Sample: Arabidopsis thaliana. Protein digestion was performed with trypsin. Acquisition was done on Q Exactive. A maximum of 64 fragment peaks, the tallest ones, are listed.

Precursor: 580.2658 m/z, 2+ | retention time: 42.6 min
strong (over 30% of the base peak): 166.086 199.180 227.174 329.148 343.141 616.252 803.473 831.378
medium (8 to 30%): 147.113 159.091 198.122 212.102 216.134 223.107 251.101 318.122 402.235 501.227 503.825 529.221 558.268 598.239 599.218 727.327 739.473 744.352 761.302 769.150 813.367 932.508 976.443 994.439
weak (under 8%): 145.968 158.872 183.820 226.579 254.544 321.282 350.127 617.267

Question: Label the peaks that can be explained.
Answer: 159.091: immonium W, 166.086: y1, 198.122: b2-H2O, 212.102: internal-PN, 216.134: b2, 223.107: internal-SY-CO, 251.101: internal-SY, 329.148: y2, 343.141: internal-PNM, 529.221: internal-PNMW, 558.268: b5, 616.252: internal-PNMWS, 727.327: b6-NH3, 744.352: b6, 813.367: b7-H2O, 831.378: b7, 994.439: b8

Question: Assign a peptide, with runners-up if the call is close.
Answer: SKPNMWSYF, high